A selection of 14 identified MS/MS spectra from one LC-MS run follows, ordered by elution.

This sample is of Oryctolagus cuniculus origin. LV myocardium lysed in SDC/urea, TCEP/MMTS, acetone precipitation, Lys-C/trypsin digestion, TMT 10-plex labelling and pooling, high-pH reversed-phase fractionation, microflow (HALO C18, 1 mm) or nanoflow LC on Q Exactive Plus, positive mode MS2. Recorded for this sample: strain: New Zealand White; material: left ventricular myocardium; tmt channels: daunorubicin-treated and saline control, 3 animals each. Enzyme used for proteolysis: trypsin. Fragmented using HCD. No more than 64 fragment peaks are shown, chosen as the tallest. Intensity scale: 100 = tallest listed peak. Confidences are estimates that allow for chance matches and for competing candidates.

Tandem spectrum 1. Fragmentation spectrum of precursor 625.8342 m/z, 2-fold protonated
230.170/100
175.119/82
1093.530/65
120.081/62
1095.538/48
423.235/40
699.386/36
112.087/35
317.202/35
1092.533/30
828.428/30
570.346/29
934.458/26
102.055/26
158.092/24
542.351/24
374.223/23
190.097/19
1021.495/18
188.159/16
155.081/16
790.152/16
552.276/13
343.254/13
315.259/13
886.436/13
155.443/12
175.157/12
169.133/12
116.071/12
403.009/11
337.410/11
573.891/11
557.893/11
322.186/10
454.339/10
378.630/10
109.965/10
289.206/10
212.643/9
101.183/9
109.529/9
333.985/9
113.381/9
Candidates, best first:
- (+229.16)-SGPVEETFR (very high, 99%)
What each peak is: intact tag at 230.170 | y1 at 175.119 | imm(F) at 120.081 | y3 at 423.235 | b5 at 699.386 | imm(R-NH3) at 112.087 | b1 at 317.202 | b6 at 828.428 | b4 at 570.346 | y8 at 934.458 | imm(E) at 102.055 | y1-NH3 at 158.092 | a4 at 542.351 | b2 at 374.223 | GP internal at 155.081 | y4 at 552.276 | y2 at 322.186 | a1 at 289.206

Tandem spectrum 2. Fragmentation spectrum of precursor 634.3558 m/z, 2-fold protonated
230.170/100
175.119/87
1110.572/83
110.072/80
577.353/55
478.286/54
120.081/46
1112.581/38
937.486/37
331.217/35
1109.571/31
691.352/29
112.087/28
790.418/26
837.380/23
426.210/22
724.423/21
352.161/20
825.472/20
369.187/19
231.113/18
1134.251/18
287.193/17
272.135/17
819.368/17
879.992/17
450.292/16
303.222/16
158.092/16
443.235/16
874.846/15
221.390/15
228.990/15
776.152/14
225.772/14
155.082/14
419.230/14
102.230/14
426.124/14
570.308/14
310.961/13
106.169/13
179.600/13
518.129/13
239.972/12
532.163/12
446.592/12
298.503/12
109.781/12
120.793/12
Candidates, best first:
- (+229.16)-TFVFTGPNR (very high, 99%)
What each peak is: intact tag at 230.170 | y1 at 175.119 | b3 at 577.353 | b2 at 478.286 | imm(F) at 120.081 | y8 at 937.486 | b1 at 331.217 | y6 at 691.352 | imm(R-NH3) at 112.087 | y7 at 790.418 | y4-NH3 at 426.210 | b4 at 724.423 | b5 at 825.472 | y3-NH3 at 369.187 | y2-NH3 at 272.135 | a2 at 450.292 | a1 at 303.222 | y1-NH3 at 158.092 | y4 at 443.235 | GP internal at 155.082

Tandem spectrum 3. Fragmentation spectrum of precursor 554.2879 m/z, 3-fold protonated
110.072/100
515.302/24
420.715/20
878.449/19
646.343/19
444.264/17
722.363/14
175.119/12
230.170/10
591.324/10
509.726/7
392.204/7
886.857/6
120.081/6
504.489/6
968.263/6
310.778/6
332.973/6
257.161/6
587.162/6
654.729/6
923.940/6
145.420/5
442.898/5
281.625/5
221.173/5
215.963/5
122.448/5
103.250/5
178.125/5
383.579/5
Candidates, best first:
- (+229.16)-VDAMHGVMGPYVR (very high, 99%)
What each peak is: imm(H) at 110.072 | b3 at 515.302 | b6²⁺ at 420.715 | y8 at 878.449 | b4 at 646.343 | b2 at 444.264 | y6 at 722.363 | y1 at 175.119 | intact tag at 230.170 | y5 at 591.324 | b5²⁺ at 392.204 | y2-NH3 at 257.161

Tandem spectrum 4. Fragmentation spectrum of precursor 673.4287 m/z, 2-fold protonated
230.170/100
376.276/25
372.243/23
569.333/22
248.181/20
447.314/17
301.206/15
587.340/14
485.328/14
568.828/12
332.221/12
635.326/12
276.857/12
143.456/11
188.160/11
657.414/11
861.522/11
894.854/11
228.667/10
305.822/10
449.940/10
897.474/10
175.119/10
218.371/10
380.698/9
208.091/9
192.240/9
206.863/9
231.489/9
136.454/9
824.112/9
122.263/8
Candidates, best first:
- (+229.16)-AAITALEAK(+229.16) (very high, 99%)
What each peak is: intact tag at 230.170 | y1 at 376.276 | b2 at 372.243 | y2 at 447.314 | b1 at 301.206 | b3 at 485.328 | b5 at 657.414 | y6 at 861.522

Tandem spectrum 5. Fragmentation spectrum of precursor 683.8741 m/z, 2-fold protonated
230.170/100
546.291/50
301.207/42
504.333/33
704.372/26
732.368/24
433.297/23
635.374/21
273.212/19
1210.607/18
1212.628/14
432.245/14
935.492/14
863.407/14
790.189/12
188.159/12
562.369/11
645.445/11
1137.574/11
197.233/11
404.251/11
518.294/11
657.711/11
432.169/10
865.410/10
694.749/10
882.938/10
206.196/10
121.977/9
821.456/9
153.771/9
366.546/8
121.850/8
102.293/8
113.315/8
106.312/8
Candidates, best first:
- (+229.16)-AMNWMAGK(+229.16) (very high, 99%)
What each peak is: intact tag at 230.170 | b3 at 546.291 | b1 at 301.207 | y3 at 504.333 | a4 at 704.372 | b4 at 732.368 | y2 at 433.297 | y4 at 635.374 | a1 at 273.212 | b2 at 432.245 | y6 at 935.492 | b5 at 863.407 | a2 at 404.251 | a3 at 518.294 | MNW internal at 432.169 | y5 at 821.456

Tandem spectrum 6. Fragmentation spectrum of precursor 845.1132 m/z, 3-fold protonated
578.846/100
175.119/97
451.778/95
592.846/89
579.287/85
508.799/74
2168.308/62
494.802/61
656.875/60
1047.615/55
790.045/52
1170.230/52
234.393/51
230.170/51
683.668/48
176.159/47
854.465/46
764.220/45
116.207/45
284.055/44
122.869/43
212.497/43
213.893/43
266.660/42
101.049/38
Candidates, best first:
- (+229.16)-K(+229.16)WENPAQNTAQLDQFER (high, 90%)
What each peak is: y1 at 175.119 | b3²⁺ at 451.778 | b6²⁺ at 592.846 | y4 at 579.287 | b4²⁺ at 508.799 | b7²⁺ at 656.875 | intact tag at 230.170

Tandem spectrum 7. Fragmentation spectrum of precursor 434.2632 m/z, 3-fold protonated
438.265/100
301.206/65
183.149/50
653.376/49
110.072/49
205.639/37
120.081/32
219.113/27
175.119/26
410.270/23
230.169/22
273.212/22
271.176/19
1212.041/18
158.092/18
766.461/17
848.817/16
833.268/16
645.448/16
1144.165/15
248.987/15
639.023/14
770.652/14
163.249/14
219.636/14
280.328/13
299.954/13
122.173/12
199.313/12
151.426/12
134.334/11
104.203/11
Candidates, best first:
- (+229.16)-AHPLFAFLR (very high, 99%)
What each peak is: b2 at 438.265 | b1 at 301.206 | y5 at 653.376 | imm(H) at 110.072 | imm(F) at 120.081 | FA internal at 219.113 | y1 at 175.119 | a2 at 410.270 | intact tag at 230.169 | a1 at 273.212 | y2-NH3 at 271.176 | y1-NH3 at 158.092 | y6 at 766.461 | b2²⁺ at 219.636

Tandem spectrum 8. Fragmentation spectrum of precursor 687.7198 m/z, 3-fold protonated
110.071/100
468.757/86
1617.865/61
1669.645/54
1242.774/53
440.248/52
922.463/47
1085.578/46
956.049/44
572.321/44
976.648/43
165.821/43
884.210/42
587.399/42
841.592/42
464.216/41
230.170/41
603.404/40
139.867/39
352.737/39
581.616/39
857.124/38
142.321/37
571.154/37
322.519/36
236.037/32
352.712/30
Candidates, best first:
- (+229.16)-VQDLGHGC(+45.99)IFLVQK(+229.16) (high, 90%)
What each peak is: imm(H) at 110.071 | b7²⁺ at 468.757 | b6²⁺ at 440.248 | b3 at 572.321 | y6 at 976.648 | intact tag at 230.170 | y3 at 603.404

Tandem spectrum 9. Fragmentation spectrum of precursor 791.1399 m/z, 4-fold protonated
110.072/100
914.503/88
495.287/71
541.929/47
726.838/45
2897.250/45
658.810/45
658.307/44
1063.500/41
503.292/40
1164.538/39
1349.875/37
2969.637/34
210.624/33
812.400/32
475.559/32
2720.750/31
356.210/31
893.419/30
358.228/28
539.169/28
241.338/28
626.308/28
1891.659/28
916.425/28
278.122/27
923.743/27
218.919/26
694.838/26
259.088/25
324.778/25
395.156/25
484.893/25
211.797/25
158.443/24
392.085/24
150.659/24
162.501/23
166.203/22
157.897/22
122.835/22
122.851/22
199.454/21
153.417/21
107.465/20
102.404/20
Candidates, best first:
- (+229.16)-AGHPFM(+15.99)WNEHLGYVLTC(+45.99)PSNLGTGLR (high, 90%)
What each peak is: imm(H) at 110.072 | y9 at 914.503 | b3 at 495.287 | b10²⁺ at 726.838 | b9²⁺ 13C at 658.810 | b9²⁺ at 658.307 | y10 at 1063.500 | y5 at 503.292 | y11 at 1164.538 | b13²⁺ at 893.419 | b2 at 358.228 | b10³⁺ at 484.893

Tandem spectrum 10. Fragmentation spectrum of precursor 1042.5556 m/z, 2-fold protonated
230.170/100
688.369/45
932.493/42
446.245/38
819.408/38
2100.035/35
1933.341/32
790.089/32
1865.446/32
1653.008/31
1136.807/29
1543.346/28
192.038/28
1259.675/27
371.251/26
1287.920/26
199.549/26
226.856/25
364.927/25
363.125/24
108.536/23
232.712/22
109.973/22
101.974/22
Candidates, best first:
- (+229.16)-ESLEMLATFAEGAEK(+229.16) (high, 90%)
What each peak is: intact tag at 230.170 | b4 at 688.369 | b6 at 932.493 | b2 at 446.245 | b5 at 819.408

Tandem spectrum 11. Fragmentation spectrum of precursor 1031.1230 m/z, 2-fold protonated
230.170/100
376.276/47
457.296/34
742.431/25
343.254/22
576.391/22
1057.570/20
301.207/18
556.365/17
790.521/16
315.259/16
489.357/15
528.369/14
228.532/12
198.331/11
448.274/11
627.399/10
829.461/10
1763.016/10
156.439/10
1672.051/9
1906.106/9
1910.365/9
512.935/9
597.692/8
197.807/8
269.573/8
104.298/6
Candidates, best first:
- (+229.16)-INVADSLDLTTLSIK(+229.16) (high, 90%)
What each peak is: intact tag at 230.170 | y1 at 376.276 | b2 at 457.296 | b5 at 742.431 | b1 at 343.254 | y3 at 576.391 | b8 at 1057.570 | b3 at 556.365 | y5 at 790.521 | a1 at 315.259 | y2 at 489.357 | a3 at 528.369 | b4 at 627.399 | b6 at 829.461

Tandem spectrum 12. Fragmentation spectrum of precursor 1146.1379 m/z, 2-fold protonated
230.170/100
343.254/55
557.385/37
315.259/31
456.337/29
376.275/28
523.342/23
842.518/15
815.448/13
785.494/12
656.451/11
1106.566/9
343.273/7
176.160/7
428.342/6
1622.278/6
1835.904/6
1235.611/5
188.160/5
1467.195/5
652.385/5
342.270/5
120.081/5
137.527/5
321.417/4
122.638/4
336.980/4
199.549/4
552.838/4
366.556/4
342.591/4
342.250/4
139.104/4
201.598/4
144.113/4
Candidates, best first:
- (+229.16)-ILTVEGLTEGSFYEFK(+229.16) (very high, 99%)
What each peak is: intact tag at 230.170 | b1 at 343.254 | b3 at 557.385 | a1 at 315.259 | b2 at 456.337 | y1 at 376.275 | y2 at 523.342 | b6 at 842.518 | y4 at 815.448 | b5 at 785.494 | b4 at 656.451 | y7 at 1106.566 | a2 at 428.342 | y8 at 1235.611 | y3 at 652.385 | imm(F) at 120.081

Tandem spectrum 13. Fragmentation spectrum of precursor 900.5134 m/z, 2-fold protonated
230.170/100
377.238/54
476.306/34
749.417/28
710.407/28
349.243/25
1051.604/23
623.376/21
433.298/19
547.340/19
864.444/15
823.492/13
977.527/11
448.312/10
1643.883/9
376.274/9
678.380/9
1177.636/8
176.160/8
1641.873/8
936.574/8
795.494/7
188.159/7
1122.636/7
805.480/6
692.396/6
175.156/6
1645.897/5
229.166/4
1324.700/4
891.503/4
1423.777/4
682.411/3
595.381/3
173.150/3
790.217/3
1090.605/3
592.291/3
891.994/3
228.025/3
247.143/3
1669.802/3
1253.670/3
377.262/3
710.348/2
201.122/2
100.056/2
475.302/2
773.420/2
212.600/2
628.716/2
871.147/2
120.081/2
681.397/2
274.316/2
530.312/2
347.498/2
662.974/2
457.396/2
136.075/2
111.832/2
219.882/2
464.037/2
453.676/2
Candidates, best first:
- (+229.16)-FVFSLLDAMNGK(+229.16) (very high, 99%)
What each peak is: intact tag at 230.170 | b1 at 377.238 | b2 at 476.306 | y5 at 749.417 | b4 at 710.407 | a1 at 349.243 | b7 at 1051.604 | b3 at 623.376 | y2 at 433.298 | y3 at 547.340 | y6 at 864.444 | b5 at 823.492 | y7 at 977.527 | a2 at 448.312 | y1 at 376.274 | y4 at 678.380 | y9 at 1177.636 | b6 at 936.574 | a5 at 795.494 | b8 at 1122.636 | b5-H2O at 805.480 | b4-H2O at 692.396 | y10 at 1324.700 | parent-H2O²⁺ at 891.503 | y11 at 1423.777 | a4 at 682.411 | a3 at 595.381 | y8 at 1090.605 | parent-NH3²⁺ at 891.994 | VF internal at 247.143 | b9 at 1253.670 | SL internal at 201.122 | imm(F) at 120.081 | y3-NH3 at 530.312

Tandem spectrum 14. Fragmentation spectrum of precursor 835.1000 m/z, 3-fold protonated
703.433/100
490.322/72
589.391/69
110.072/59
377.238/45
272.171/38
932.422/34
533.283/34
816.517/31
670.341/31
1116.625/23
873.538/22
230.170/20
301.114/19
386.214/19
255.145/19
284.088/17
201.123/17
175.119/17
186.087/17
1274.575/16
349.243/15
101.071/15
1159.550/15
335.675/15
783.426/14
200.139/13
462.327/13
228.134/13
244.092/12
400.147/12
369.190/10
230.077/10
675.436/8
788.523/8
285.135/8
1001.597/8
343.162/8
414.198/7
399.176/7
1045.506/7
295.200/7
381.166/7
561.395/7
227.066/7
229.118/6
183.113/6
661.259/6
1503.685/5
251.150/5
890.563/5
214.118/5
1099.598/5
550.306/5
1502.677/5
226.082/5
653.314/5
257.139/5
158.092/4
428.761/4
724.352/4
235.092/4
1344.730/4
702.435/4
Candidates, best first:
- (+229.16)-FIVNLGQDIDNLC(+45.99)LHFNPR (very high, 99%)
What each peak is: b4 at 703.433 | b2 at 490.322 | b3 at 589.391 | imm(H) at 110.072 | b1 at 377.238 | y2 at 272.171 | y7 at 932.422 | y4 at 533.283 | b5 at 816.517 | y5 at 670.341 | b8 at 1116.625 | b6 at 873.538 | intact tag at 230.170 | GQD internal at 301.114 | y3 at 386.214 | y2-NH3 at 255.145 | DI-CO internal at 201.123 | y1 at 175.119 | GQ internal at 186.087 | y10 at 1274.575 | a1 at 349.243 | imm(Q) at 101.071 | y9 at 1159.550 | y5²⁺ at 335.675 | y6 at 783.426 | NL-CO internal at 200.139 | a2 at 462.327 | NL internal at 228.134 | QD internal at 244.092 | C(+45.99)LH internal at 400.147 | y3-NH3 at 369.190 | DN internal at 230.077 | a4 at 675.436 | a5 at 788.523 | HF internal at 285.135 | b7 at 1001.597 | IDN internal at 343.162 | LGQD internal at 414.198 | HFN internal at 399.176 | y8 at 1045.506 | a3 at 561.395 | DI internal at 229.118 | y12 13C at 1503.685 | LH internal at 251.150 | VN internal at 214.118 | b8-NH3 at 1099.598 | y12 at 1502.677 | y5-NH3 at 653.314 | HF-CO internal at 257.139 | y1-NH3 at 158.092 | b10 at 1344.730